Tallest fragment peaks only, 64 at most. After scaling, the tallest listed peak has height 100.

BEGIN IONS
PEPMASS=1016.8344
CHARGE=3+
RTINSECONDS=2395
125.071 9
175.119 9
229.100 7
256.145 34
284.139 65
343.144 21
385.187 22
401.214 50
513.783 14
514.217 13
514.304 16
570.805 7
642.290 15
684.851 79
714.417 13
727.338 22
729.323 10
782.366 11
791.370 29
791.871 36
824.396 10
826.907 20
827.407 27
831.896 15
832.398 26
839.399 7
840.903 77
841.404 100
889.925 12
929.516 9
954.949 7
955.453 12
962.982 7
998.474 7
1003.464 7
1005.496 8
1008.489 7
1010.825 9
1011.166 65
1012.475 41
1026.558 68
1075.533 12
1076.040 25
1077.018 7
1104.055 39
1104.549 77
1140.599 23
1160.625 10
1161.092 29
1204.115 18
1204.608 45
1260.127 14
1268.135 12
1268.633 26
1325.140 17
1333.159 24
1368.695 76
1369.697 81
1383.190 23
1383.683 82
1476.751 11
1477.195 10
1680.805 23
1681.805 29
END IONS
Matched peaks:
m/z 175.119: y1+ +R
m/z 401.214: y3+ +PE
m/z 514.304: y4+ +L
m/z 714.417: y6+ +SL
m/z 1026.558: y9+ +PSQ
m/z 513.783: y9++
m/z 1140.599: y10+ +N
m/z 570.805: y10++
m/z 1368.695: y12+ +PM
m/z 684.851: y12++
m/z 1075.533: y19++
m/z 1104.055: y20++ +G
m/z 1204.115: y22++ +SL
m/z 1268.135: y23++ +Q
m/z 1383.190: y25++ +TE
m/z 284.139: b2+ +PW
m/z 385.187: b3+ +T
m/z 642.290: b5+ +EQ
m/z 729.323: b6+ +S
m/z 727.338: b13++
m/z 791.370: b14++ +Q
m/z 1680.805: b15+ +V
m/z 840.903: b15++
m/z 954.949: b17++ +PM
m/z 824.396: b7-H2O+
m/z 782.366: b14-H2O++
m/z 831.896: b15-H2O++
m/z 1003.464: b18-NH3++
m/z 256.145: a2+
m/z 1010.825: p-H2O+++
m/z 1011.166: p-NH3+++
m/z 229.100: PM internal
m/z 343.144: PMN internal
m/z 791.871: b14++ 13C
m/z 832.398: b15-H2O++ 13C
m/z 841.404: b15++ 13C
m/z 955.453: b17++ 13C
m/z 1076.040: y19++ 13C
m/z 1104.549: y20++ 13C
m/z 1204.608: y22++ 13C
m/z 1268.633: y23++ 13C
m/z 1369.697: y12+ 13C
m/z 1681.805: b15+ 13C
Proposed peptide: PWTEQSLGPERGDQVPMNPSQSLLPER
Confidence: 99%
Molecular formula: C131H206N38O44S; Theoretical neutral mass: 3047.4771 Da; Mass error: +1.4 ppm; Intensity explained: 79%; Order taken from the database: P1-W2, P9-D13, P16-M17, P19-Q21, S22-L23, P25-E26

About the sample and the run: Recorded for this sample: run type: standard. Note that fragmentation was by HCD. Origin: chemical peptide synthesis.